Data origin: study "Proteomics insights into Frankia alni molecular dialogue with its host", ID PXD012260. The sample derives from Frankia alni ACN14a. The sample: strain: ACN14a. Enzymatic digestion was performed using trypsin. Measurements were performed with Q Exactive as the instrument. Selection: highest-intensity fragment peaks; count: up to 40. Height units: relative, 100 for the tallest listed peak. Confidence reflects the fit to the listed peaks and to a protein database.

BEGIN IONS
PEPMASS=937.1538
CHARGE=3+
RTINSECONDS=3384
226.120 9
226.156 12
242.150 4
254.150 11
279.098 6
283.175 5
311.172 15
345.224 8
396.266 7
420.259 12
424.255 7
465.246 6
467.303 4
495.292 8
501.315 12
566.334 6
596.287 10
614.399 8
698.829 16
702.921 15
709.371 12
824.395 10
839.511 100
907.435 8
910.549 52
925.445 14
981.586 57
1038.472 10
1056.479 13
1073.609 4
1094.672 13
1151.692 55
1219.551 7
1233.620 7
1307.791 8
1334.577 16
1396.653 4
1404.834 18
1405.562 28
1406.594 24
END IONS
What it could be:
- LVHDMIDTMYDAPGVGLAAPQIGVGLR (firm)
Chemical formula: C124H201N33O37S2
Calculated monoisotopic mass: 2808.4303 Da
Error: +3.3 ppm
Bond coverage: 18 of 26
Protein: Peptide deformylase (def, Q0RM09)
Residues: 29-55
Peaks accounted for:
226.120 → int PQ
242.150 → int QI
254.150 → int PGV
279.098 → int YD
311.172 → int PGVG
345.224 → y3
420.259 → y8++
424.255 → int PGVGL
465.246 → b4
495.292 → int PQIGV
501.315 → y5
596.287 → b5
614.399 → y6
702.921 → y15++
709.371 → b6
824.395 → b7
839.511 → y8
907.435 → b8-H2O
910.549 → y9
925.445 → b8
981.586 → y10
1038.472 → b9-H2O
1056.479 → b9
1094.672 → y11
1151.692 → y12
1219.551 → b10
1307.791 → y14
1334.577 → b11
1404.834 → y15